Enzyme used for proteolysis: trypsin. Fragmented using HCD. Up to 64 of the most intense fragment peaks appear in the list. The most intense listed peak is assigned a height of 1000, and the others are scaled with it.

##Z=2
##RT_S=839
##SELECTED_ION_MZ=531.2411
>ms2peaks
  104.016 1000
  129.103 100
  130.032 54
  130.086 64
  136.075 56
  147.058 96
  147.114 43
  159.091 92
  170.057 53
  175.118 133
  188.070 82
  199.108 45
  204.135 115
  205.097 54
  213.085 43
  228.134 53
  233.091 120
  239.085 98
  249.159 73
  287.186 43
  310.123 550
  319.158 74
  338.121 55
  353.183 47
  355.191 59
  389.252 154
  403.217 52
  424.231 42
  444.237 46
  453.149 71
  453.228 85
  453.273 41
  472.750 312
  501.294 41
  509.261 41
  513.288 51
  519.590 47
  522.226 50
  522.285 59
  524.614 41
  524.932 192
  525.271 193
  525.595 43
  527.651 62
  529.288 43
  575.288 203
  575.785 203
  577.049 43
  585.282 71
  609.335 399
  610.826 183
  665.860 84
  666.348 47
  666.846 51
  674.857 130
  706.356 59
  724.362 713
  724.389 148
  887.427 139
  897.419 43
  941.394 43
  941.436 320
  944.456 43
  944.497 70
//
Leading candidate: C[Propionamide]YDGYTLR
Confidence: good, 90%
Modified residues: propionamide on C1 | Calculated monoisotopic mass: 1060.4648 Da | Share of listed intensity explained: 31% | Bonds covered: 5 of 7 | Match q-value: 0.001 | Species: Homo sapiens | Neutral mass: 1060.468 Da | Order taken from the database: G4-Y5, T6-L7
Peak identities: 175.118 -> y1 +R | 389.252 -> y3 +TL | 609.335 -> y5 +GY | 724.362 -> y6 +D | 887.427 -> y7 +Y | 338.121 -> b2 +C[Propionamide]Y | 453.149 -> b3 +D | 706.356 -> y6-H2O | 147.058 -> a1 | 310.123 -> a2 | 522.226 -> prec-H2O++ | 136.075 -> imm Y